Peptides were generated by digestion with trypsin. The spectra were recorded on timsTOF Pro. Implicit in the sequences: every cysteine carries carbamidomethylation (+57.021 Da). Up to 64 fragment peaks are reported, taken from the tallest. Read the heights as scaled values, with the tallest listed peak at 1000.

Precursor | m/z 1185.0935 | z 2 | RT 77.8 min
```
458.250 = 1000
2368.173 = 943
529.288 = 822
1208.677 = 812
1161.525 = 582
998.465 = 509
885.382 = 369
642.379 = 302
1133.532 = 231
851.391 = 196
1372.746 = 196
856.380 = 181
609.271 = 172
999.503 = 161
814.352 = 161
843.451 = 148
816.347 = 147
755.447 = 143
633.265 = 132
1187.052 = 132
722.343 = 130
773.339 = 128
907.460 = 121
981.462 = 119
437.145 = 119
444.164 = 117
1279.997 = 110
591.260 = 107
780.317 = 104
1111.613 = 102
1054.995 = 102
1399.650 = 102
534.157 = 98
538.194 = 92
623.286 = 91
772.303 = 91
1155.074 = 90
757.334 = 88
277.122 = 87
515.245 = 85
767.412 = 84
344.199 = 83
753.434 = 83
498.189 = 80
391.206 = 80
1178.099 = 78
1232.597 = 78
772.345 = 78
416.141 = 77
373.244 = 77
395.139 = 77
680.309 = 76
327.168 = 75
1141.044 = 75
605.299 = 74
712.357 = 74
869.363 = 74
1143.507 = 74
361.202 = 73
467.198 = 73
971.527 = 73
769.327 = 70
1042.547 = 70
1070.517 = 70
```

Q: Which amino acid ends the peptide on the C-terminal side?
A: R, that is, arginine.

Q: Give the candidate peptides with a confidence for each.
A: FELTCYALYPEVQIIAPWR
Est. probability: 0.99

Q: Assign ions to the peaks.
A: 361.202 [y2] | 458.250 [y3] | 529.288 [y4] | 642.379 [y5] | 755.447 [y6] | 1111.613 [y9] | 1208.677 [y10] | 277.122 [b2] | 814.352 [b6] | 885.382 [b7] | 998.465 [b8] | 1161.525 [b9] | 633.265 [b5-H2O] | 1143.507 [b9-H2O] | 1133.532 [a9] | 395.139 [int(CYA)]

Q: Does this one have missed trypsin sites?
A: No, none.